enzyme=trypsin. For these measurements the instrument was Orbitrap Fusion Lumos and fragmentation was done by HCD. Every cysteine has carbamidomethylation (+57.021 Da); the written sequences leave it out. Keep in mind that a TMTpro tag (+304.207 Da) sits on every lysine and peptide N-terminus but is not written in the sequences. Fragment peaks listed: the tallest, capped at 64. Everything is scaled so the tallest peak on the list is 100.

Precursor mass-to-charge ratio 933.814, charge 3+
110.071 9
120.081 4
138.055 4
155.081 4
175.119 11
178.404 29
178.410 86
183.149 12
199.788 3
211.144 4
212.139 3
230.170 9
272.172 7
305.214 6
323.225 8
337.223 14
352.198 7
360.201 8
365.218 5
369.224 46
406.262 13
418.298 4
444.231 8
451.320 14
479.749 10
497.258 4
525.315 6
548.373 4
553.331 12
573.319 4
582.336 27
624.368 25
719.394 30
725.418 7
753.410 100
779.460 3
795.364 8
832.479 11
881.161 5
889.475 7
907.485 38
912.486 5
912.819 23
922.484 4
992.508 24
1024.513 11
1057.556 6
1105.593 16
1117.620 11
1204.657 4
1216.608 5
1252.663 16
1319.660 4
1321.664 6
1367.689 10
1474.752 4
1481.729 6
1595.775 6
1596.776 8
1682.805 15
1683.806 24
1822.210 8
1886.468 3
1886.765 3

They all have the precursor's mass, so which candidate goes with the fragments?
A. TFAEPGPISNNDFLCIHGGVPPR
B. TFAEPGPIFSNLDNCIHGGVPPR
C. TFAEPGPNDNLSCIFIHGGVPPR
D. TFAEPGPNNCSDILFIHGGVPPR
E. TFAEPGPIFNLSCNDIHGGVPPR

A.

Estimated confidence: 0.99
Fragment assignments:
| m/z | ion |
|---|---|
| 110.07 | imm. H |
| 120.08 | imm. F |
| 155.08 | int(PG) |
| 175.12 | y(1) |
| 183.15 | int(PI-CO) |
| 211.14 | int(PI) |
| 272.17 | y(2) |
| 305.21 | intact tag |
| 352.20 | y(3)-NH3 |
| 360.20 | y(7)(2+) |
| 365.22 | int(PGPI) |
| 369.22 | y(3) |
| 406.26 | b(1) |
| 525.32 | y(5) |
| 553.33 | b(2) |
| 582.34 | y(6) |
| 624.37 | b(3) |
| 719.39 | y(7) |
| 725.42 | a(4) |
| 753.41 | b(4) |
| 832.48 | y(8) |
| 889.48 | b(6)-H2O |
| 907.49 | b(6) |
| 992.51 | y(9) |
| 1105.59 | y(10) |
| 1117.62 | b(8) |
| 1204.66 | b(9) |
| 1252.66 | y(11) |
| 1367.69 | y(12) |
| 1481.73 | y(13) |
| 1595.78 | y(14) |
| 1596.78 | y(14)+i |
| 1682.81 | y(15) |
| 1683.81 | y(15)+i |